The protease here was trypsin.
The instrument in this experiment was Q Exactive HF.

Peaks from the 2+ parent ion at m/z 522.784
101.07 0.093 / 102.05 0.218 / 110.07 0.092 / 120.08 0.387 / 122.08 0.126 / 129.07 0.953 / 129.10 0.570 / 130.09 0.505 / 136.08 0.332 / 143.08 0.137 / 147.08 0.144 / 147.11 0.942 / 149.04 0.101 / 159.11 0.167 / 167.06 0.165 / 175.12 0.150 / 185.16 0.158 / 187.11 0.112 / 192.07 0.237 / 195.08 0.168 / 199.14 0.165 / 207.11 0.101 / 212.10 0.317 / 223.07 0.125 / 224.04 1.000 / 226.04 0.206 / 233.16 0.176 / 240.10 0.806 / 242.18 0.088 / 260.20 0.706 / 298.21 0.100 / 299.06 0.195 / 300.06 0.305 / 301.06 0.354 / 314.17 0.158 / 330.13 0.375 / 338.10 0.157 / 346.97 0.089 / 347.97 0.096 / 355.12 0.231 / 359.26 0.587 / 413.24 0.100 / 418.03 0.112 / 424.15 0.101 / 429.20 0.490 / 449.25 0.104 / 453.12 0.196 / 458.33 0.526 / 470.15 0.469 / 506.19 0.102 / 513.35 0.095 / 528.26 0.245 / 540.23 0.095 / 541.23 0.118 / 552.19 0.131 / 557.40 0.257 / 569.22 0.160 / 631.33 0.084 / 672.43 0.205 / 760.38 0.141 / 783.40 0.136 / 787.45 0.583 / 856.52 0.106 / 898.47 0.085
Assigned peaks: 147.11 (y1); 240.10 (b2-H2O); 260.20 (y2); 359.26 (y3); 787.45 (y7); 129.10 (y1-H2O); 458.33 (y4); 130.09 (y1-NH3); 429.20 (int DDVV); 470.15 (b4-H2O); 330.13 (int DDV); 557.40 (y5); 355.12 (b3-H2O); 102.05 (a1); 672.43 (y6); 569.22 (b5-H2O); 314.17 (int DVV); 449.25 (y8-H2O++); 298.21 (int VVV); 413.24 (int DVVV); 101.07 (imm. Q); 242.18 (y2-H2O)
Assignment: EQDDVVVIK (near certain, 99%)
Mods: none; Explained intensity: 49%; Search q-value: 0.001; Stretches of unproven order: E1-Q2